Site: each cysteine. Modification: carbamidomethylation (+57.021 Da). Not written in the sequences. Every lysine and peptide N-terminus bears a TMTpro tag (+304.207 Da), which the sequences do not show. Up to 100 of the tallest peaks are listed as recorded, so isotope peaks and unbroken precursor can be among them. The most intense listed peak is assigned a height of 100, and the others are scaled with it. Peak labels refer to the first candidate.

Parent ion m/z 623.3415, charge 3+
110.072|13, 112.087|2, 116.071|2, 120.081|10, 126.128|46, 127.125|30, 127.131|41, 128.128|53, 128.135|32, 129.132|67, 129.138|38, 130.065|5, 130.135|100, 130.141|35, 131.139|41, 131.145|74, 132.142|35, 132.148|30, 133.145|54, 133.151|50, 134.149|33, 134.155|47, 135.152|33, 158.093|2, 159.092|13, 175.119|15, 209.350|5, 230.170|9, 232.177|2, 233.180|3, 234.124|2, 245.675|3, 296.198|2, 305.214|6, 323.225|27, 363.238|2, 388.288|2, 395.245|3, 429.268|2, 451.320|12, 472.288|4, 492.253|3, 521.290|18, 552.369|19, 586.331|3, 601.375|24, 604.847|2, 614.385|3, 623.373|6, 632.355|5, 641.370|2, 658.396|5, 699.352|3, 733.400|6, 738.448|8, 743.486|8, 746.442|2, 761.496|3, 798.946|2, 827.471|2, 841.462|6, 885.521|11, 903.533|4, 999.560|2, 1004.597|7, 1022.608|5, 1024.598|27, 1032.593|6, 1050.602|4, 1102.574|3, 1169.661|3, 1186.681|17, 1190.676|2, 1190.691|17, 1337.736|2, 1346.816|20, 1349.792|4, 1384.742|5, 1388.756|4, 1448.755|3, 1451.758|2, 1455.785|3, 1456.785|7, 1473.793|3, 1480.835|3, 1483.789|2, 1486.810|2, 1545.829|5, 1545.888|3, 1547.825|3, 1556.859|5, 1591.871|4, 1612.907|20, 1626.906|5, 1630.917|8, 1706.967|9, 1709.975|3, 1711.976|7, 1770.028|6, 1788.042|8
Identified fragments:
y1+: 451.320
y2+: 552.369
y3+: 738.448
y4+: 885.521
y5+: 999.560
y7+: 1169.661
b3+: 699.352
b6++: 492.253
b3-H3PO4+: 601.375
b4-H3PO4+: 658.396
b7-H3PO4+: 1032.593
imm. R-NH3: 112.087
imm. F: 120.081
imm. W: 159.092
intact tag: 305.214
reporter: 126.128
reporter: 127.125
reporter: 127.131
reporter: 128.128
reporter: 128.135
reporter: 129.132
reporter: 129.138
reporter: 130.135
reporter: 130.141
reporter: 131.139
reporter: 131.145
reporter: 132.142
reporter: 132.148
reporter: 133.145
reporter: 133.151
reporter: 134.149
reporter: 134.155
reporter: 135.152
Proposed sequence: RGT(+79.97)GINFWTK - 0.95
Mass error: +1.3 ppm | Matched intensity: 71% | Protein: Protein phosphatase 1 regulatory subunit 12B (PPP1R12B, O60237) | Residues: 806-815 | Organism: Homo sapiens | Neutral mass: 1867.003 Da | Residues the ladder does not order: R1-T3, G4-I5

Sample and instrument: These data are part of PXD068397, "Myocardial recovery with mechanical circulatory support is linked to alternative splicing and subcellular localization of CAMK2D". The sample was prepared from Homo sapiens. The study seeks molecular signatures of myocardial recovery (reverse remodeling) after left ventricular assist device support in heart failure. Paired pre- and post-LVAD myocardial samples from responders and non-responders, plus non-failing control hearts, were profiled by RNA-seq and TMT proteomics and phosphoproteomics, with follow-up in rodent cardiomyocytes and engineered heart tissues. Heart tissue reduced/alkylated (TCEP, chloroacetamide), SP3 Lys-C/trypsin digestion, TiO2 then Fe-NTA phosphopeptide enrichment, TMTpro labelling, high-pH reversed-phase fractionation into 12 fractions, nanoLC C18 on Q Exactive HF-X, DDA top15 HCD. Proteins were proteolysed with trypsin. Run on Q Exactive HF-X. Peaks come from MaxQuant's processed lists, in which most multiply charged fragments are given as 1+.